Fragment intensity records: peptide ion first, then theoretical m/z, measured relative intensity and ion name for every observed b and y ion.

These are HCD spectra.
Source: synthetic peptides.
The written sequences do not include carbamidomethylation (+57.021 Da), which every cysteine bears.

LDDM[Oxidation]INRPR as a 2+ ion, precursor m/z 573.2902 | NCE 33
175.12 79 y1
229.12 22 b2
272.17 51 y2
328.20 9 y5++
344.15 20 b3
401.72 53 y6++
428.27 5 y3
459.23 100 y7++
491.18 11 b4
542.32 10 y4
655.40 8 y5
718.31 4 b6
874.41 10 b7
917.46 6 y7

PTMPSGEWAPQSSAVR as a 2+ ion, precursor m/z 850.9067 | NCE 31
175.12 61 y1
199.11 53 b2
274.19 3 y2
330.15 12 b3
345.22 4 y3
432.26 3 y4
647.35 3 y6
686.34 37 y13++
700.30 7 b7
744.40 100 y7
751.86 4 y14++
802.38 6 y15++
815.44 28 y8
886.38 7 b8
957.41 6 b9
1001.52 31 y9
1054.47 2 b10
1130.56 3 y10
1187.58 11 y11
1274.61 11 y12
1371.67 90 y13
1502.71 7 y14
1603.75 1 y15

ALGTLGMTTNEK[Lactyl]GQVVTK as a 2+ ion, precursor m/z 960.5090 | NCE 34
147.11 44 y1
185.13 100 b2
242.15 43 b3
248.16 68 y2
343.20 54 b4
347.23 66 y3
446.30 41 y4
456.28 24 b5
631.38 94 y6
831.49 36 y7
1074.58 42 y9
1175.63 28 y10
1276.67 45 y11
1407.71 34 y12
1464.74 81 y13

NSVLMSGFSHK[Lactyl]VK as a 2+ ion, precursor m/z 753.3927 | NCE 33
147.11 18 y1
202.08 41 b2
246.18 6 y2
301.15 100 b3
414.23 23 b4
437.74 4 y7++
446.30 15 y3
481.26 6 y8++
546.78 6 y9++
583.36 12 y4
603.32 4 y10++
652.86 4 y11++
670.39 17 y5
696.37 4 y12++
817.46 9 y6
874.48 35 y7
961.51 78 y8
1092.55 84 y9
1205.63 64 y10
1304.70 9 y11

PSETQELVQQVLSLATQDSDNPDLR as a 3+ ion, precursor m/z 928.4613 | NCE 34
175.12 55 y1
185.09 11 b2
288.20 100 y2
314.13 12 b3
403.23 16 y3
415.18 13 b4
466.21 25 y8++
500.28 33 y4
543.24 15 b5
614.33 47 y5
672.28 32 b6
785.37 42 b7
816.38 27 y7
884.44 39 b8
886.44 23 y16++
931.41 45 y8
1059.47 25 y9
1140.55 27 b10
1160.52 36 y10
1231.55 38 y11

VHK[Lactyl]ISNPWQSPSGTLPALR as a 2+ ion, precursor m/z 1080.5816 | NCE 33
175.12 16 y1
237.13 53 b2
437.25 100 b3
456.29 24 y4
550.33 15 b4
727.45 5 y7
751.41 10 b6
911.53 37 y9
998.56 29 y10
1126.62 6 y11
1312.70 9 y12
1409.75 66 y13
1523.80 12 y14
1610.83 33 y15
1723.91 20 y16
1924.03 11 y17

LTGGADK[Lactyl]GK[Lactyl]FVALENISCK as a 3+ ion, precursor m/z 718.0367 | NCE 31
147.11 100 y1
197.59 1 y3++
215.14 35 b2
307.14 6 y2
329.18 13 b4
375.68 2 y6++
394.18 1 y3
486.75 19 b9++
507.26 12 y4
515.25 1 b6
560.29 16 b10++
645.34 39 b12++
690.86 10 y11++
715.36 26 b7
719.37 15 y12++
863.43 7 y7
923.48 1 b17++
972.50 16 b9
1020.01 6 y18++
1033.53 9 y9
1119.57 13 b10
1218.64 5 b11
1289.67 6 b12
1437.74 2 y12